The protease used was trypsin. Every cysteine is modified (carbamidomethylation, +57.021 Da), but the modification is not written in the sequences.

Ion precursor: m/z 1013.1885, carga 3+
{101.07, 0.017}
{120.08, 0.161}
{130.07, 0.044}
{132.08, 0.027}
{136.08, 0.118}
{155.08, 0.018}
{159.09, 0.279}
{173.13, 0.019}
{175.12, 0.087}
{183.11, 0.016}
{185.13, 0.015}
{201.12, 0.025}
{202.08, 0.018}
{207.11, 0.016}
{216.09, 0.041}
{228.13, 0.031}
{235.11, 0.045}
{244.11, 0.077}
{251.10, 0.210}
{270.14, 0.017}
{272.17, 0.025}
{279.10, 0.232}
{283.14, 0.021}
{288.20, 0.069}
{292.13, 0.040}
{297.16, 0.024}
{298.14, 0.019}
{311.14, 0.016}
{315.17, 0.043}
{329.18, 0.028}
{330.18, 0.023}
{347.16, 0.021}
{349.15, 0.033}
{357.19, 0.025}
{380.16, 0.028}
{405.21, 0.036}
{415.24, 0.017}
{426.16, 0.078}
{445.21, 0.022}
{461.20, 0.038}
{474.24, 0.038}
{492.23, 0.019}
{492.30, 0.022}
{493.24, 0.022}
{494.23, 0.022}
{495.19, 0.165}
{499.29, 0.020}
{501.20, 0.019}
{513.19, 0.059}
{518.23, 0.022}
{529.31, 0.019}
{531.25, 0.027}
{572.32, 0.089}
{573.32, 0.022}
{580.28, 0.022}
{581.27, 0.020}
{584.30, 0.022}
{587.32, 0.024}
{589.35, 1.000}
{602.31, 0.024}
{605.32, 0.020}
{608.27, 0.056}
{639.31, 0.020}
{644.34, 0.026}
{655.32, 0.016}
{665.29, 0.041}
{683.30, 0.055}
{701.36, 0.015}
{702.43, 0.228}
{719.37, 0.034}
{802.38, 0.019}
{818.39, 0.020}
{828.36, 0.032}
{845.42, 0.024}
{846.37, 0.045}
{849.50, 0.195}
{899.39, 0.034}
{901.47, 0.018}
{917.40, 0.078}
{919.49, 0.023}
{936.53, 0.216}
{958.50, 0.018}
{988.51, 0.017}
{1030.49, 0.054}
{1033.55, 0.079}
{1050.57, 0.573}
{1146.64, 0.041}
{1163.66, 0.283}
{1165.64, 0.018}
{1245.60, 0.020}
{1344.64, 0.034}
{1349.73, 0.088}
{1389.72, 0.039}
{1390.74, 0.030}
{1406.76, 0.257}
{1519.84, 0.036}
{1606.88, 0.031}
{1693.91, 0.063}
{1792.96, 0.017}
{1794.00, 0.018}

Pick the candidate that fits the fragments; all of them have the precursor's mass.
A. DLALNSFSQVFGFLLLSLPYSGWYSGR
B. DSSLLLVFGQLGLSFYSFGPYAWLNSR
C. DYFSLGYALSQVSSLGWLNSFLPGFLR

Option C. b and y ions with a match: 1 for A, 1 for B and 22 for C.

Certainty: 99%
Explained peaks:
mz,ion
101.07,immonium Q
120.08,immonium F
136.08,immonium Y
155.08,int(PG)
159.09,immonium W
173.13,int(SL-CO)
175.12,y1
183.11,int(SL-H2O)
185.13,int(AL)
201.12,int(SL)
202.08,int(NS)
207.11,int(FS-CO)
228.13,int(QV)
235.11,int(FS)
244.11,int(GW)
251.10,a2
279.10,b2
283.14,int(YF-CO)
288.20,y2
292.13,int(GYA)
297.16,int(SQV-H2O)
311.14,int(YF)
315.17,int(SQV)
329.18,int(LSQ)
349.15,int(NSF)
357.19,int(LGW)
405.21,int(FSLG)
415.24,int(FLPG)
426.16,b3
492.30,y4
495.19,b4-H2O
572.32,y5-NH3
589.35,y5
608.27,b5-H2O
665.29,b6-H2O
683.30,b6
702.43,y6
828.36,b7-H2O
846.37,b7
849.50,y7
899.39,b8-H2O
917.40,b8
936.53,y8
1030.49,b9
1033.55,y9-NH3
1050.57,y9
1146.64,y10-NH3
1163.66,y10
1344.64,b12
1349.73,y11
1389.72,y12-NH3
1406.76,y12
1519.84,y13
1606.88,y14
1693.91,y15
1792.96,y16